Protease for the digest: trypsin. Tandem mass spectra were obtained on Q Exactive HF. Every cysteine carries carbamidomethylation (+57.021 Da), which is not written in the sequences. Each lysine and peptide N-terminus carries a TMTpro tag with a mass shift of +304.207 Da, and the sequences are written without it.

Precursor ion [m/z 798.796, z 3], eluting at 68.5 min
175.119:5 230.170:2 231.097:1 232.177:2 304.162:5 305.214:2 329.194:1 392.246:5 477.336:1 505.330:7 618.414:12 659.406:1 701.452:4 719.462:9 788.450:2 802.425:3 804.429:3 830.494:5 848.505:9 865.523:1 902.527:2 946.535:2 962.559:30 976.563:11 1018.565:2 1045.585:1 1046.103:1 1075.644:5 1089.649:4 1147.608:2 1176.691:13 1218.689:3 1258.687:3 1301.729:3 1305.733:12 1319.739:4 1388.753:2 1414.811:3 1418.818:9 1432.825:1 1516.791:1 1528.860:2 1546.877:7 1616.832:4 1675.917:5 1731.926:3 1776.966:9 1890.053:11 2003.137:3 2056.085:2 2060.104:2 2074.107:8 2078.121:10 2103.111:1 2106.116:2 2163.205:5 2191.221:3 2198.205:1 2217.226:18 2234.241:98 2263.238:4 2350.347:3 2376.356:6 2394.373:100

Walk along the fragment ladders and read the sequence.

For the precursor at m/z 798.796 in charge state 3+, the neutral mass is 2393.366 Da.

y ladder as read from the C-terminus, with water plus a proton (19.018) as the base:
y1 175.119: +156.101 = R
y2 304.162: +129.043 = E
y? 962.559: +658.397 = a gap that this step does not resolve
y? 1075.644: +113.085 = L/I
y? 1176.691: +101.047 = T
y? 1305.733: +129.042 = E
y? 1418.818: +113.085 = L/I
y? 1546.877: +128.059 = Q
y? 1675.917: +129.040 = E
y? 1776.966: +101.049 = T
y? 1890.053: +113.087 = L/I
y? 2003.137: +113.084 = L/I
Beyond the last y ion, up to the whole peptide (MH+): 391.24 = S with the terminal +304.21

b ladder from the N-terminus, baseline proton = 1.007:
b1 392.246: +391.239 = S with the terminal +304.21
b2 505.330: +113.084 = L/I
b3 618.414: +113.084 = L/I
b4 719.462: +101.048 = T
b5 848.505: +129.043 = E
b6 976.563: +128.058 = Q
b7 1089.649: +113.086 = L/I
b8 1218.689: +129.040 = E
b9 1319.739: +101.050 = T
b10 1432.825: +113.086 = L/I

That gives SLLTEQLETL[658.397]ER; these steps do not settle the rest. Read L as L or I.

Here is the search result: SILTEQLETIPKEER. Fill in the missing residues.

- PK[+304.2071]E: calculated 658.397, observed 658.397
The peptide's calculated mass is 2393.366 Da.

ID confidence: 0.99
Matched peaks: parent (2394.37); y5 (962.56); y7 (1176.69); y8 (1305.73); b3 (618.41); b6 (976.56); y13 (1890.05); y12 (1776.97); b5 (848.51); b4 (719.46); y9 (1418.82); b2 (505.33); y10 (1546.88); b1 (392.25); y6 (1075.64); y2 (304.16); y11 (1675.92); b5-H2O (830.49); y1 (175.12); b7 (1089.65); b9 (1319.74); b4-H2O (701.45); b8 (1218.69); y14 (2003.14); b9-H2O (1301.73); b10-H2O (1414.81); y10-H2O (1528.86); intact tag (305.21); int. PKEE (788.45); b10 (1432.83); a2 (477.34); int. PKE (659.41)